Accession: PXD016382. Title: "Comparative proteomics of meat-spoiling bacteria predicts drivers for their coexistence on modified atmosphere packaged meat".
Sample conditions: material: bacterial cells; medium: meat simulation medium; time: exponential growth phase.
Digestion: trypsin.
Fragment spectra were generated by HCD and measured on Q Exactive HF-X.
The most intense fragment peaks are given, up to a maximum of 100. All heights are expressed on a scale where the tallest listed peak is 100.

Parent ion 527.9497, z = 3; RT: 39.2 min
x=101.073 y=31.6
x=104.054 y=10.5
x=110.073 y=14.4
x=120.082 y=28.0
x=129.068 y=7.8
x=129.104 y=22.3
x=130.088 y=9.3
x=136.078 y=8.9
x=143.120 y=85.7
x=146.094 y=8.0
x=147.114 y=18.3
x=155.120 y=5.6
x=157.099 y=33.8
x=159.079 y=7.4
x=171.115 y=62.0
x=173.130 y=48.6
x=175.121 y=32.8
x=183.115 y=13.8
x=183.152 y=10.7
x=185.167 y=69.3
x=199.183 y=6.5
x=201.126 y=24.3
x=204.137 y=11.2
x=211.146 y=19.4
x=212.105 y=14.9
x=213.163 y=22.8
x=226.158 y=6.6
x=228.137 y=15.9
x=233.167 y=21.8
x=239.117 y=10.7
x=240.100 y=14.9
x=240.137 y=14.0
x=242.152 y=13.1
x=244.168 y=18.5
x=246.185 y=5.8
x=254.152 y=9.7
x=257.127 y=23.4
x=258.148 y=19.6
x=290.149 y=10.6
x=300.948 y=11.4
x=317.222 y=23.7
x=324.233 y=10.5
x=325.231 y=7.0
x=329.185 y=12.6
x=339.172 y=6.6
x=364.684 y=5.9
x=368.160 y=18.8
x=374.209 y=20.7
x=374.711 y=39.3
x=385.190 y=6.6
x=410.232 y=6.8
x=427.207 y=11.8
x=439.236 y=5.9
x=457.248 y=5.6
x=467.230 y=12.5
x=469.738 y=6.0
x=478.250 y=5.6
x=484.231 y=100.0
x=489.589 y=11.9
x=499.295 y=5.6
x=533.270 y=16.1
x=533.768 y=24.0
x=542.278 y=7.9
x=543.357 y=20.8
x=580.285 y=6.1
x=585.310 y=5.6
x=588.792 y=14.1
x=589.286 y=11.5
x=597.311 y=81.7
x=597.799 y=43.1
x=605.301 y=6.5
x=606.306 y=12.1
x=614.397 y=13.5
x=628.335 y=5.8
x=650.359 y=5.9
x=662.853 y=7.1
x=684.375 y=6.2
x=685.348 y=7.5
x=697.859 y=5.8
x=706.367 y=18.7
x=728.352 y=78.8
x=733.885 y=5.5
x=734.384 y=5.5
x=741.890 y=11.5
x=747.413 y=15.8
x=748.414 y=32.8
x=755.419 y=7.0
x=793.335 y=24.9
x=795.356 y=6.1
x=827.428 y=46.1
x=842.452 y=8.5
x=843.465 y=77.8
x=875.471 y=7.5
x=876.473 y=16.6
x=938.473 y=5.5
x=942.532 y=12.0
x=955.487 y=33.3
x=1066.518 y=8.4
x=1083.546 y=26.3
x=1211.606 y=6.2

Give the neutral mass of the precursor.
By the relation M = (m/z − 1.00728) × 3, M is 1580.827 Da.

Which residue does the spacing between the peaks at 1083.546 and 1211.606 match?
The residue matching the gap of 128.060 is glutamine (Q), residue mass 128.059.

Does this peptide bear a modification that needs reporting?
No modification to report.

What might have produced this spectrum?
VASLQQQVMIGHDR (prob. 99%)

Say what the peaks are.
175.121 y1; 290.149 y2; 427.207 y3; 484.231 y4; 597.311 y5; 728.352 y6; 364.684 y6²⁺; 827.428 y7; 955.487 y8; 478.250 y8²⁺; 1083.546 y9; 542.278 y9²⁺; 1211.606 y10; 606.306 y10²⁺; 662.853 y11²⁺; 706.367 y12²⁺; 741.890 y13²⁺; 171.115 b2; 258.148 b3; 499.295 b5; 755.419 b7; 580.285 y5-NH3; 938.473 y8-NH3; 469.738 y8-NH3²⁺; 1066.518 y9-NH3; 533.270 y9-H2O²⁺; 533.768 y9-NH3²⁺; 597.799 y10-NH3²⁺; 697.859 y12-NH3²⁺; 240.137 b3-H2O; 143.120 a2; 159.079 AS internal; 173.130 SL-CO internal; 183.115 SL-H2O internal; 201.126 SL internal; 228.137 QV internal; 242.152 LQ internal; 257.127 QQ internal; 329.185 SLQ internal; 385.190 QQQ internal; 457.248 SLQQ internal; 101.073 imm Q; 104.054 imm M; 110.073 imm H

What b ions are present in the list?
b2, b3, b5 and b7.

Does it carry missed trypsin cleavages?
No, none.

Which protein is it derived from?
Polyphosphate kinase (ppk, A0AB35G0G9, Leuconostoc gelidum), residues 57 to 70 (not unique: other genes encoding it, 1).